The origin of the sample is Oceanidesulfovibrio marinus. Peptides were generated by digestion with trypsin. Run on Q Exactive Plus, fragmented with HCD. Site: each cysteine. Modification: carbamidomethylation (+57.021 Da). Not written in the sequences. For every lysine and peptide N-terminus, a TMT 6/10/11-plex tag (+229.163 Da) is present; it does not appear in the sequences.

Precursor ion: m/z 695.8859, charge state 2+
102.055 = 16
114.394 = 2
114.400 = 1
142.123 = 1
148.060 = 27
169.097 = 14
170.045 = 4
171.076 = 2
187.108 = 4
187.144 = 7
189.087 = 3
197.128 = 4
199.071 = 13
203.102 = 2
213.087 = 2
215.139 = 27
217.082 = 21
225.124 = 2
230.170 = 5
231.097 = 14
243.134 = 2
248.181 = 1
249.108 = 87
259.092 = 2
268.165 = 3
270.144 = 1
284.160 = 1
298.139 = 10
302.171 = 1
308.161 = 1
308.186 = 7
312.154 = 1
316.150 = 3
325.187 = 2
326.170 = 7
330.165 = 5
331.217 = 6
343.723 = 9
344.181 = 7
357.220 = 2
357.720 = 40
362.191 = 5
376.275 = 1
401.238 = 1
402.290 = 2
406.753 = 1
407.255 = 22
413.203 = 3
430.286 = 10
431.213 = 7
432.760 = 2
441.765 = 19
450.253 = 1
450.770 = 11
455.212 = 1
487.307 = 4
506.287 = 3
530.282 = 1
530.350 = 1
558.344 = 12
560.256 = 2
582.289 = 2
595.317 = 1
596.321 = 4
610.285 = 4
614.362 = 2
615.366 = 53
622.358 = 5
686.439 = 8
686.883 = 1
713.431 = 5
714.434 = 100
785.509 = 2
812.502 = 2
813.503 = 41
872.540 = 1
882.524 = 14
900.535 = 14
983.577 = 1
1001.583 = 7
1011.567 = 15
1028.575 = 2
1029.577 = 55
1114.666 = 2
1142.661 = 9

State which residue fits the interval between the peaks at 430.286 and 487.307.
The two peaks differ by 57.021; this matches glycine (G), residue mass 57.021.

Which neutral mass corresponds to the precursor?
Take the m/z, subtract 1.00728, multiply what remains by 2, and you get 1389.757 Da.

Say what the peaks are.
mz,ion
148.060,y1+ +E
249.108,y2+ +T
362.191,y3+ +I
331.217,b1+ +T
430.286,b2+ +V
487.307,b3+ +G
558.344,b4+ +A
615.366,b5+ +G
714.434,b6+ +V
813.503,b7+ +V
900.535,b8+ +S
1029.577,b9+ +E
1142.661,b10+ +I
231.097,y2-H2O+
344.181,y3-H2O+
560.256,y5-H2O+
882.524,b8-H2O+
1011.567,b9-H2O+
402.290,a2+
530.350,a4+
686.439,a6+
785.509,a7+
872.540,a8+
1001.583,a9+
1114.666,a10+
686.883,parent-H2O++
169.097,int(VS-H2O)
187.108,int(VS)
187.144,int(IT-CO)
189.087,int(SE-CO)
197.128,int(IT-H2O)
199.071,int(SE-H2O)
215.139,int(IT)
217.082,int(SE)
225.124,int(EI-H2O)
243.134,int(EI)
298.139,int(VSE-H2O)
312.154,int(SEI-H2O)
316.150,int(VSE)
330.165,int(SEI)
431.213,int(SEIT)
102.055,Imm-E
230.170,intact tag

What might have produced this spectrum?
TVGAGVVSEITE (very high, 99%)

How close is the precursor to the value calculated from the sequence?
theoretical_mz=695.8850; error=+1.3 ppm.